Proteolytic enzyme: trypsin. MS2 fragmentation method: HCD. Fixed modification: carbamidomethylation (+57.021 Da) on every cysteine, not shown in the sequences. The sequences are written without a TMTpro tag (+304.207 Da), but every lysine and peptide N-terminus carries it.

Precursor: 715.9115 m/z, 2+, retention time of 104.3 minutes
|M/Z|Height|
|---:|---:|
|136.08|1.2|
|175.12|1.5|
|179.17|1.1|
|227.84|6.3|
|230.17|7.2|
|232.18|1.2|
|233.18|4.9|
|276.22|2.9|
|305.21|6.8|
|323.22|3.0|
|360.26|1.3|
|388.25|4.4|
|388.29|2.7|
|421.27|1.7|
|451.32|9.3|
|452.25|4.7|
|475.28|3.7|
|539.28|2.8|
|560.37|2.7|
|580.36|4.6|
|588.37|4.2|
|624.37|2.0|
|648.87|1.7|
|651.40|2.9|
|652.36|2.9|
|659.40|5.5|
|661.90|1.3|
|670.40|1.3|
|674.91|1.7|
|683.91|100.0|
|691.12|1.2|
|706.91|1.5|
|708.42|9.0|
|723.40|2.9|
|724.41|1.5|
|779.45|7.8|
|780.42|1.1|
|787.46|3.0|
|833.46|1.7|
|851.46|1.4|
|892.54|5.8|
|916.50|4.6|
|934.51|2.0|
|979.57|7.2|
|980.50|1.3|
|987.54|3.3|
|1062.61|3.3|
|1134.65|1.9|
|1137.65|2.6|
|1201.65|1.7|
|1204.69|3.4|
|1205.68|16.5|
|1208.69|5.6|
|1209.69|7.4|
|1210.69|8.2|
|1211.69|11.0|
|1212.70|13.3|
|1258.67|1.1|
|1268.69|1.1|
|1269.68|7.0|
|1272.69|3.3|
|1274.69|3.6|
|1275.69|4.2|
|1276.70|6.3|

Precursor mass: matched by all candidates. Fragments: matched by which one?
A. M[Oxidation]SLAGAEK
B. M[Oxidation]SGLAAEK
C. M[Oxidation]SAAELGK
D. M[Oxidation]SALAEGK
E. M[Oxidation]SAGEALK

Best fit: A

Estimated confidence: firm
Peak annotations:
| m/z | ion |
|---|---|
| 451.32 | y1 |
| 580.36 | y2 |
| 651.40 | y3 |
| 708.42 | y4 |
| 779.45 | y5 |
| 892.54 | y6 |
| 979.57 | y7 |
| 452.25 | b1 |
| 539.28 | b2 |
| 652.36 | b3 |
| 723.40 | b4 |
| 780.42 | b5 |
| 851.46 | b6 |
| 980.50 | b7 |
| 475.28 | b2-64 |
| 588.37 | b3-64 |
| 659.40 | b4-64 |
| 787.46 | b6-64 |
| 916.50 | b7-64 |
| 624.37 | a3 |
| 683.91 | precursor-64^2+ |
| 706.91 | precursor-18^2+ |
| 305.21 | cleaved tag |